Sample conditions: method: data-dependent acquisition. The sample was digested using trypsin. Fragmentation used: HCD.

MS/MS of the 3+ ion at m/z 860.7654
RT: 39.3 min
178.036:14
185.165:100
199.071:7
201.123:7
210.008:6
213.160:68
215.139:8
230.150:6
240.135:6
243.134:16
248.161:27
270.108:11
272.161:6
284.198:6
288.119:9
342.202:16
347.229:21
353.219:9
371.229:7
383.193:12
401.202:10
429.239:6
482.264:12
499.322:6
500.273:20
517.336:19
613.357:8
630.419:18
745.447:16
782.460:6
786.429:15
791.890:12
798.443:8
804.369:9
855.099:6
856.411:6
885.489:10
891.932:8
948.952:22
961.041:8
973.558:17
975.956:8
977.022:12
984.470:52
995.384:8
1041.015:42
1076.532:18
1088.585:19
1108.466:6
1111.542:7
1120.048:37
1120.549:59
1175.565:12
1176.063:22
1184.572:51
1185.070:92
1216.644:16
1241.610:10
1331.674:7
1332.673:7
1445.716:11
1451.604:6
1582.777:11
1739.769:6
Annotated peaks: 248.161: y2 +TK, 347.229: y3 +V, 517.336: y4 +K[Acetyl], 630.419: y5 +L, 745.447: y6 +D, 973.558: y8 +ID, 1088.585: y9 +D, 1216.644: y11 +GA, 1331.674: y12 +D, 1445.716: y13 +N, 1582.777: y14 +H, 791.890: y14(2+), 856.411: y15(2+) +E, 891.932: y16(2+) +A, 948.952: y17(2+) +N, 984.470: y18(2+) +A, 1041.015: y19(2+) +I, 1076.532: y20(2+) +A, 1120.048: y21(2+) +S, 1184.572: y22(2+) +E, 213.160: b2 +VL, 342.202: b3 +E, 429.239: b4 +S, 500.273: b5 +A, 613.357: b6 +I, 798.443: b8 +AN, 804.369: b16(2+), 230.150: y2-18, 499.322: y4-18, 1111.542: y21-17(2+), 1175.565: y22-18(2+), 1176.063: y22-17(2+), 482.264: b5-18, 185.165: a2, 201.123: internal VT, 215.139: internal LE-28, 243.134: internal LE, 270.108: internal ESA-18, 272.161: internal SAI, 284.198: internal LK[Acetyl], 288.119: internal ESA, 353.219: internal K[Acetyl]VT-18, 371.229: internal K[Acetyl]VT, 401.202: internal LESA, 1120.549: y21(2+)+i, 1185.070: y22(2+)+i, 1332.673: y12+i
Possible identities:
1) VLESAIANAEHNDGADIDDLK[Acetyl]VTK (0.90)
Mods: acetylation on K21
Chemical formula: C109H178N30O42
Share of listed intensity explained: 87%
Cleavages seen: 19 of 23
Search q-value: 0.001
Order not fixed by the main ion series: V1-L2, G14-A15, I17-D18, T23-K24